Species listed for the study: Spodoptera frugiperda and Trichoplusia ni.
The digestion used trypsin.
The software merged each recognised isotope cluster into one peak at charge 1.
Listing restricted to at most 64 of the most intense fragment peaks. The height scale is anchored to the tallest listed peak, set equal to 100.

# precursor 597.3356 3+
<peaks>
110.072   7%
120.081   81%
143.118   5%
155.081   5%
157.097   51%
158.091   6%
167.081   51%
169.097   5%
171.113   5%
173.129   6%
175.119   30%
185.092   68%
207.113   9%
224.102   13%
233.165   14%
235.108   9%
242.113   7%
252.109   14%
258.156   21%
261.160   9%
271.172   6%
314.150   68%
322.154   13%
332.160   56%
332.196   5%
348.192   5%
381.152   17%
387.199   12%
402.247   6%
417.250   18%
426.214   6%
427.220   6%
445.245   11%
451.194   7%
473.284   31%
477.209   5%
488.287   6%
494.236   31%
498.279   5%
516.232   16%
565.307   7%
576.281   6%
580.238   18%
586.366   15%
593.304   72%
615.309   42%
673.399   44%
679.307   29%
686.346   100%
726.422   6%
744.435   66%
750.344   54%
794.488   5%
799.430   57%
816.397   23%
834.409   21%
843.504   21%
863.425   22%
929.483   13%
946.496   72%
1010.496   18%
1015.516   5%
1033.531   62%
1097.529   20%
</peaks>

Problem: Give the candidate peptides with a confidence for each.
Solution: NHELVPGSLVASIANLR [secure]

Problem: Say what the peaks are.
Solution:
  110.072 immonium H
  158.091 y(1)-NH3
  175.119 y(1)
  224.102 int. PGS-H2O
  242.113 int. PGS
  252.109 b(2)
  381.152 b(3)
  402.247 y(3)
  473.284 y(4)
  477.209 b(4)-NH3
  494.236 b(4)
  565.307 a(5)
  576.281 b(5)-NH3
  586.366 y(5)
  593.304 b(5)
  673.399 y(6)
  726.422 y(7)-H2O
  744.435 y(7)
  816.397 b(8)-H2O
  834.409 b(8)
  843.504 y(8)
  929.483 b(9)-H2O

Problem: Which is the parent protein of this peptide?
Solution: Serine/threonine-protein kinase RIO2 (LOC118274160, A0A9R0DCB8, Spodoptera frugiperda), residues 29 to 45; the same sequence is also encoded elsewhere (other genes: 2).

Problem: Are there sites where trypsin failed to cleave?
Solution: Count: 0.

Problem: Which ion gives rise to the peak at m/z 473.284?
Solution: m/z 473.284 = y(4); the last 4 residues (ANLR), charge 1+.

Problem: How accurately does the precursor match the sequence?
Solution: The theoretical m/z is 597.3355, which gives an error of +0.2 ppm.